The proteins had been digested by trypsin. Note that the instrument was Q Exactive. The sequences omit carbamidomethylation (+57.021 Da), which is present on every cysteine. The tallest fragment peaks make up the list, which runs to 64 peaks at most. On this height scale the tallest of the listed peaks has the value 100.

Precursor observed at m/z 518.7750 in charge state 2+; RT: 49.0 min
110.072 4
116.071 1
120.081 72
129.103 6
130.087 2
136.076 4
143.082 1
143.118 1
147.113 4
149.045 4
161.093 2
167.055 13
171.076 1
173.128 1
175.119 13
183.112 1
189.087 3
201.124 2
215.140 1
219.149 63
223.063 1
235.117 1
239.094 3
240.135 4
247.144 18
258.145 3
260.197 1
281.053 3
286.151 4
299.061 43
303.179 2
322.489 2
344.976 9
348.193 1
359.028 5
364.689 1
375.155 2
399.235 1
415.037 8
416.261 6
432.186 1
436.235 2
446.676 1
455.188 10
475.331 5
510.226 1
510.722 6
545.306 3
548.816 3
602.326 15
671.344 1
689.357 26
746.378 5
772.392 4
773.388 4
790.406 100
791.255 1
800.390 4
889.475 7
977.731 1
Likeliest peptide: FVTSGEIQR (prob. 0.99)
PTMs: none | Chemical formula: C45H73N13O15 | Theoretical neutral mass: 1035.5349 Da | Precursor error: +0.5 ppm | Share of listed intensity explained: 68% | Backbone bonds with an ion: 8 of 8 | Order not fixed by the main ion series: none
Marked peaks:
110.072 4 ?
116.071 1 ?
120.081 72 immonium F
129.103 6 ?
130.087 2 ?
136.076 4 ?
143.082 1 ?
143.118 1 ?
147.113 4 ?
149.045 4 ?
161.093 2 internal-TS-CO
167.055 13 ?
171.076 1 internal-TS-H2O
173.128 1 internal-VT-CO
175.119 13 y1
183.112 1 internal-VT-H2O
189.087 3 internal-TS
201.124 2 internal-VT
215.140 1 ?
219.149 63 a2
223.063 1 ?
235.117 1 ?
239.094 3 ?
240.135 4 ?
247.144 18 b2
258.145 3 ?
260.197 1 ?
281.053 3 ?
286.151 4 y2-NH3
299.061 43 ?
303.179 2 y2
322.489 2 ?
344.976 9 ?
348.193 1 b3
359.028 5 ?
364.689 1 ?
375.155 2 ?
399.235 1 y3-NH3
415.037 8 ?
416.261 6 y3
432.186 1 ?
436.235 2 y8-H2O 2+
446.676 1 ?
455.188 10 ?
475.331 5 ?
510.226 1 ?
510.722 6 ?
545.306 3 y4
548.816 3 ?
602.326 15 y5
671.344 1 y6-H2O
689.357 26 y6
746.378 5 ?
772.392 4 y7-H2O
773.388 4 y7-NH3
790.406 100 y7
791.255 1 ?
800.390 4 ?
889.475 7 y8
977.731 1 ?